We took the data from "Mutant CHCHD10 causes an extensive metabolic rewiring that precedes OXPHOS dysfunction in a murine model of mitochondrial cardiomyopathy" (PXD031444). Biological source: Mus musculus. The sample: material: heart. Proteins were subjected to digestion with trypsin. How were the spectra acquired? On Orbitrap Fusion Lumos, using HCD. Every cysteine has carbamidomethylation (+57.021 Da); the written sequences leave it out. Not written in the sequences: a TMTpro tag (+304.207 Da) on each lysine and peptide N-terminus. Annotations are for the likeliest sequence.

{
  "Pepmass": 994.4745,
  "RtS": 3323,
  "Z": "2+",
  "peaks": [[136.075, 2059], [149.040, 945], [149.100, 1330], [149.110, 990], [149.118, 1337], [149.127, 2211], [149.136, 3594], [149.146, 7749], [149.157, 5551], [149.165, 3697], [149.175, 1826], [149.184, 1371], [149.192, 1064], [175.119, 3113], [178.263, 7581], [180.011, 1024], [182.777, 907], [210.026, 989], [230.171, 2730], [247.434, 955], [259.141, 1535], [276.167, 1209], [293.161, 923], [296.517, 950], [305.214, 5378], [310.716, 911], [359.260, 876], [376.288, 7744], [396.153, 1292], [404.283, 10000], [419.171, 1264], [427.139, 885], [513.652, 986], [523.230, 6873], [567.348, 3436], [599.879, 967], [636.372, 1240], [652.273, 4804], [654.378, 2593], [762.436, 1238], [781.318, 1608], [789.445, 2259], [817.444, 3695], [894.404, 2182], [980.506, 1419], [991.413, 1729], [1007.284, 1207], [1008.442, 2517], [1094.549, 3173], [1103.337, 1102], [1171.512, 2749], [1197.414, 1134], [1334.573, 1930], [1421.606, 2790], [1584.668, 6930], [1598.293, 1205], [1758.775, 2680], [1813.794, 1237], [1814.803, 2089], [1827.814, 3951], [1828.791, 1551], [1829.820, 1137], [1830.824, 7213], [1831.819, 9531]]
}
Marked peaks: 175.119 [y1], 276.167 [y2], 523.230 [y4], 652.273 [y5], 781.318 [y6], 894.404 [y7], 1008.442 [y8], 1171.512 [y9], 1334.573 [y10], 1421.606 [y11], 1584.668 [y12], 404.283 [b1], 567.348 [b2], 654.378 [b3], 817.444 [b4], 980.506 [b5], 1094.549 [b6], 259.141 [y2-NH3], 419.171 [y3-NH3], 991.413 [y8-NH3], 636.372 [b3-H2O], 376.288 [a1], 789.445 [a4], 136.075 [immonium Y], 305.214 [tag ion]
Peptide matches: {"VYSYYNLEESCTR": "99%"}
Formula: C81[13C]7H131N19[15N]2O29S
Mass error: +1.3 ppm
Backbone bonds with an ion: 11 of 12
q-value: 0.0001
From protein: Complement C3 (C3, P01027)
Residues: 1479-1491
Measured neutral mass: 1986.934 Da